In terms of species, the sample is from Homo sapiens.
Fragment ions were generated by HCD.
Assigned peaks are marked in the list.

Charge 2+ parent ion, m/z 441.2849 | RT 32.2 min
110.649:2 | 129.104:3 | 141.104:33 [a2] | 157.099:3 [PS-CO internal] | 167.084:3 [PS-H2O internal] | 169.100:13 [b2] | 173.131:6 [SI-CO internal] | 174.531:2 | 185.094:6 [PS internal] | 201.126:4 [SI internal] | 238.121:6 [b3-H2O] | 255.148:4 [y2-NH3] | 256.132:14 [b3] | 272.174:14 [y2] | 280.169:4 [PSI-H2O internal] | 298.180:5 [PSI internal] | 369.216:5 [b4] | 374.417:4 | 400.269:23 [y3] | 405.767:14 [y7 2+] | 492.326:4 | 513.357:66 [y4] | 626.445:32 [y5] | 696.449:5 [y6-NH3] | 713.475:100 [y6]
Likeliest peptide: APSILKPR, 99%
Mods: none | Molecular formula: C40H72N12O10 | Calculated monoisotopic mass: 880.5494 Da | Mass error: +6.6 ppm | Share of listed intensity explained: 96% | Bonds covered: 6 of 7 | Organism: Homo sapiens | Stretches of unproven order: P7-R8